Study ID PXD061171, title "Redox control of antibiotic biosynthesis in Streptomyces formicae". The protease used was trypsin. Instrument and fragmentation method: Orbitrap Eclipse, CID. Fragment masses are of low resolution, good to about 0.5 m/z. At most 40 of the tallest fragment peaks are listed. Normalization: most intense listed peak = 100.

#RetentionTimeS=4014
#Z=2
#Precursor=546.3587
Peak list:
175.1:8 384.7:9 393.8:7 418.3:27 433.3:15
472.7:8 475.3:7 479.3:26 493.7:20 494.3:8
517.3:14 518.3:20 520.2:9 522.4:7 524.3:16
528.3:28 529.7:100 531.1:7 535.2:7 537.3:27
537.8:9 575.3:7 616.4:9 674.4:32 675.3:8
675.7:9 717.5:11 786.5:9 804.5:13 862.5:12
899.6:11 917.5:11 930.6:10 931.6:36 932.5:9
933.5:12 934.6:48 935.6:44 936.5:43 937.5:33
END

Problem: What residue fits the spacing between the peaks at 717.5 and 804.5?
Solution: Gap 87.0: serine (S), residue mass 87.0.

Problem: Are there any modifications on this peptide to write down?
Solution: Yes, the peptide bears a TMTpro tag on the N-terminus.

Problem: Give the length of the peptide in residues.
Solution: Its length is 7 residues.

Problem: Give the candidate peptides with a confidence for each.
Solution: [TMTpro]-IVVTSLR
Reliability: very strong, 98%

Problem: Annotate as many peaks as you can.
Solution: 175.1 [y(1)], 575.3 [y(5)], 674.4 [y(6)], 418.3 [b(1)], 517.3 [b(2)], 616.4 [b(3)], 717.5 [b(4)], 804.5 [b(5)], 917.5 [b(6)], 786.5 [b(5)-H2O], 899.6 [b(6)-H2O], 537.3 [parent-H2O^2], 675.3 [y(6)+i]

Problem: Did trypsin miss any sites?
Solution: None.

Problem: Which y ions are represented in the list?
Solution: y1, y5 and y6.

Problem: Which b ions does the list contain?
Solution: b1, b2, b3, b4, b5 and b6.